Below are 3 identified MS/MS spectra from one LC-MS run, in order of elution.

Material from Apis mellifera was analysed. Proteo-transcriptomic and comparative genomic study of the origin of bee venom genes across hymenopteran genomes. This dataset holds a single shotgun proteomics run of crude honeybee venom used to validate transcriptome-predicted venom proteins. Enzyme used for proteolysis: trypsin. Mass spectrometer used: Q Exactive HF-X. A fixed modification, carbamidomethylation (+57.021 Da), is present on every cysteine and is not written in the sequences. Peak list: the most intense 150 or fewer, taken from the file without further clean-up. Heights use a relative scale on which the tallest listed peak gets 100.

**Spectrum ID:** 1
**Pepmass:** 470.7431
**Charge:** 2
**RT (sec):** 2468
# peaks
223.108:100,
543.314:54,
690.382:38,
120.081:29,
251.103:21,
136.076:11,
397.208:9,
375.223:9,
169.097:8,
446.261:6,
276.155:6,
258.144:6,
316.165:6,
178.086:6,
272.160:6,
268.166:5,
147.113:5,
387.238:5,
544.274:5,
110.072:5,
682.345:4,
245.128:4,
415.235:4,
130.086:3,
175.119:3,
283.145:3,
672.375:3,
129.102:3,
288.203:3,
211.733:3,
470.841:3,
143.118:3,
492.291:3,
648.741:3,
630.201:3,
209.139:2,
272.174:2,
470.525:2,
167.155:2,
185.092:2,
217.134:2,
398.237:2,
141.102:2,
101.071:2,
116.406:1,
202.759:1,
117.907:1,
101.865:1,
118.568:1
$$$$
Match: SYFPAVEK 95%
Matched intensity: 83%; Residues whose order the peaks leave open: S1-Y2
Marked peaks:
- 147.113: y1+
- 276.155: y2+
- 375.223: y3+
- 446.261: y4+
- 543.314: y5+
- 272.160: y5++
- 690.382: y6+
- 251.103: b2+
- 129.102: y1-H2O+
- 130.086: y1-NH3+
- 258.144: y2-H2O+
- 672.375: y6-H2O+
- 223.108: a2+
- 141.102: internal PA-CO
- 169.097: internal PA
- 217.134: internal FP-CO
- 245.128: internal FP
- 268.166: internal PAV
- 316.165: internal FPA
- 397.208: internal PAVE
- 415.235: internal FPAV
- 120.081: immonium F
- 136.076: immonium Y

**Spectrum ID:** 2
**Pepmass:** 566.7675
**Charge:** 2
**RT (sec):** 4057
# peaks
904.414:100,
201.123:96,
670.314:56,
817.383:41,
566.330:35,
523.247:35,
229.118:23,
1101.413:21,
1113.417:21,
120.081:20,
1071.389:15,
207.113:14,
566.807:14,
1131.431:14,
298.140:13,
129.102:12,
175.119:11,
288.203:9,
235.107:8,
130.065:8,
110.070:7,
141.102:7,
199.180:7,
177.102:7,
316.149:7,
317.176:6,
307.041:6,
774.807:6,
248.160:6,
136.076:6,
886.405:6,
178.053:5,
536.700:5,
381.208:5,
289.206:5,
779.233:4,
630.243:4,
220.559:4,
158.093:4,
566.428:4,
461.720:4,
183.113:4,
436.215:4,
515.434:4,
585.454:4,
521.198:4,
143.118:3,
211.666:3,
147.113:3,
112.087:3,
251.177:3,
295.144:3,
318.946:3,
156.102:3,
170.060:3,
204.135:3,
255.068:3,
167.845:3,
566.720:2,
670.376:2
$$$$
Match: DISFFSSSSR 98%
Matched intensity: 60%; Residues whose order the peaks leave open: D1-I2
Marked peaks:
- 175.119: y1+
- 436.215: y4+
- 523.247: y5+
- 670.314: y6+
- 817.383: y7+
- 904.414: y8+
- 229.118: b2+
- 316.149: b3+
- 158.093: y1-NH3+
- 886.405: y8-H2O+
- 298.140: b3-H2O+
- 201.123: a2+
- 207.113: internal SF-CO
- 235.107: internal SF
- 295.144: internal FF
- 112.087: immonium R-NH3
- 120.081: immonium F

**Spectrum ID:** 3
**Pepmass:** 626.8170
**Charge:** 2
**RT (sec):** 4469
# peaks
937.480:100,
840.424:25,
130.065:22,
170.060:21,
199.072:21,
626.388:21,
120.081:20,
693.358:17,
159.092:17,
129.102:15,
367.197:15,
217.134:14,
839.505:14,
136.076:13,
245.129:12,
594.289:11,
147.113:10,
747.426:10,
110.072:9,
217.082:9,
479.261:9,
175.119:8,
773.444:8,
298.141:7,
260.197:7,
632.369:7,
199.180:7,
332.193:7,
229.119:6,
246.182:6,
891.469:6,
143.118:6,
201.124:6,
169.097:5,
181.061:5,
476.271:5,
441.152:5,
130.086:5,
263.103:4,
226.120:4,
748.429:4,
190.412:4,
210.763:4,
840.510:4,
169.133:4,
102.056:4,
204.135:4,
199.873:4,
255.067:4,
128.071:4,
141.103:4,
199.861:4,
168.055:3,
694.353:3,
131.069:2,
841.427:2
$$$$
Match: ESVPFVDFQGK 99%
Matched intensity: 51%; Residues whose order the peaks leave open: E1-S2
Marked peaks:
- 147.113: y1+
- 204.135: y2+
- 332.193: y3+
- 479.261: y4+
- 594.289: y5+
- 693.358: y6+
- 840.424: y7+
- 937.480: y8+
- 217.082: b2+
- 129.102: y1-H2O+
- 130.086: y1-NH3+
- 199.072: b2-H2O+
- 298.141: b3-H2O+
- 102.056: a1+
- 217.134: internal PF-CO
- 245.129: internal PF
- 263.103: internal DF
- 120.081: immonium F
- 841.427: y7+ isotope